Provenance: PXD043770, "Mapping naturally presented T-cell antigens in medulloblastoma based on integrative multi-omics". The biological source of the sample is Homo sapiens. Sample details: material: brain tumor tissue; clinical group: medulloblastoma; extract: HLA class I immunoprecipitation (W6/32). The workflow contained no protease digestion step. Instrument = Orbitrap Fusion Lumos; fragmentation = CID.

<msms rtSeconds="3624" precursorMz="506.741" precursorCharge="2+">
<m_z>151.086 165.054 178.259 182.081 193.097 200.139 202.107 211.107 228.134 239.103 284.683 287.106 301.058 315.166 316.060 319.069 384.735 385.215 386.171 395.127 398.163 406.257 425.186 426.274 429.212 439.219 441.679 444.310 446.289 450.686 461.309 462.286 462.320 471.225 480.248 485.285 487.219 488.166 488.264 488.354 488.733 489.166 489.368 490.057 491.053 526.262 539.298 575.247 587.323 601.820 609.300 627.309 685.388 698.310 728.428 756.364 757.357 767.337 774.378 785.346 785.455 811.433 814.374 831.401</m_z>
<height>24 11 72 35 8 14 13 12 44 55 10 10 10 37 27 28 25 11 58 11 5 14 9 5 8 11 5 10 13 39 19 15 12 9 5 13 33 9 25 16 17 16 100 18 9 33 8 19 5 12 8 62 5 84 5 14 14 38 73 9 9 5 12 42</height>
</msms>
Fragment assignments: 182.081: y1; 239.103: y2; 386.171: y3; 487.219: y4; 698.310: y6; 785.346: y7; 228.134: b2; 315.166: b3; 526.262: b5; 627.309: b6; 774.378: b7; 831.401: b8; 767.337: y7-H2O; 211.107: b2-NH3; 609.300: b6-H2O; 756.364: b7-H2O; 757.357: b7-NH3; 814.374: b8-NH3; 200.139: a2
Proposed peptide: NLSPNTFGY
Estimated confidence: confident, 99%
Modified residues: none
Cleavages seen: 6 of 8
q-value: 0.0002
Taxon: Homo sapiens
Order taken from the database: N1-L2, P4-N5